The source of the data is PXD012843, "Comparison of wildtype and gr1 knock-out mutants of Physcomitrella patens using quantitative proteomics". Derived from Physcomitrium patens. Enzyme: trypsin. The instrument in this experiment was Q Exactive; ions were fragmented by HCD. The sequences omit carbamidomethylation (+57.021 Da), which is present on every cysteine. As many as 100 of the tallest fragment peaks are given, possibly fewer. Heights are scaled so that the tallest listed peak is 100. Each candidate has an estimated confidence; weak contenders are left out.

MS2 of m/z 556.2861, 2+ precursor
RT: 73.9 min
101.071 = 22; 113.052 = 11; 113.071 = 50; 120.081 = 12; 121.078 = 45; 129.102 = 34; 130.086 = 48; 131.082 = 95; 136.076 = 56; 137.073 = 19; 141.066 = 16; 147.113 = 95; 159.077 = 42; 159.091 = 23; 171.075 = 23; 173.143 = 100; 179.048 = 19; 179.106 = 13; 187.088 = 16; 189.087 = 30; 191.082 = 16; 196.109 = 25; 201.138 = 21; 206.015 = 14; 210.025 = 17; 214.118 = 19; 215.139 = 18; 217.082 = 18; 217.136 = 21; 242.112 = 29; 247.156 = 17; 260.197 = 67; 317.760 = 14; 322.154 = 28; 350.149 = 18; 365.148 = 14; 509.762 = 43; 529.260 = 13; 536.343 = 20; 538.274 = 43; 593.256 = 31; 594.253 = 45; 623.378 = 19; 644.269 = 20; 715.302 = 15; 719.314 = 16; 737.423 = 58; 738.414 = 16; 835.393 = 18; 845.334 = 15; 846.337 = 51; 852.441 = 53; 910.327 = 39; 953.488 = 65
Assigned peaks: y1-H2O+ (129.102), y1-NH3+ (130.086), a2+ (131.082), immonium Y (136.076), b2-H2O+ (141.066), y1+ (147.113), b2+ (159.077), b3-H2O+ (242.112), y2+ (260.197), NSY internal (365.148), y4+ (536.343), y5+ (623.378), y6+ (737.423), y7+ (852.441), y8+ (953.488)
ID: GTTDNSYIIK
Chance of being right: 0.99
Modifications: none
Chemical formula: C48H78N12O18
Precursor error: +1.7 ppm
Bond coverage: 7 of 9
Protein match: Flavodoxin-like domain-containing protein (LOC112291487, A9RYP3)
Location: 122-131
Taxon: Physcomitrium patens
Order not shown by the fragments: G1-T2, Y7-I8